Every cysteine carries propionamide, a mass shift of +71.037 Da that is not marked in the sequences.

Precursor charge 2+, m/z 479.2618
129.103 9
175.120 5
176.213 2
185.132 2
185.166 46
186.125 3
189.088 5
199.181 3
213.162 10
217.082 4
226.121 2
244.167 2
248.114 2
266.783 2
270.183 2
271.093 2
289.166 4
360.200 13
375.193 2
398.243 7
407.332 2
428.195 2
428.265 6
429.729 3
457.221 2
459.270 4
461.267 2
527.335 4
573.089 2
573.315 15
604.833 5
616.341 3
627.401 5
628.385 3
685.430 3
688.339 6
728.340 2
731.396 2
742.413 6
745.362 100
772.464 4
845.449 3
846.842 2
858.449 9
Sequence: VIGDNVAGGR - high
PTMs: none | Intensity explained: 68% | Bonds covered: 8 of 9 | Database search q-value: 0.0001 | Protein: NADPH-dependent 2,4-dienoyl-CoA reductase, sulfur reductase (SAMN02745219_03268, A0A1M6LXL7) | Residues: 321-330 | Precursor neutral mass: 956.509 Da | Residues whose order the peaks leave open: none
Fragment matches: 175.120 y1, 185.166 a2, 213.162 b2, 270.183 b3, 289.166 y3, 360.200 y4, 429.729 y9^2, 459.270 y5, 573.315 y6, 688.339 y7, 728.340 y8-NH3, 745.362 y8, 858.449 y9

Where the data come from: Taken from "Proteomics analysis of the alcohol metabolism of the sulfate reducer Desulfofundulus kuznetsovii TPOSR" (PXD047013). The sample under study is from Desulfofundulus sp. TPOSR. The sample was digested using trypsin. Recorded with HCD fragmentation (instrument: Orbitrap Exploris 480).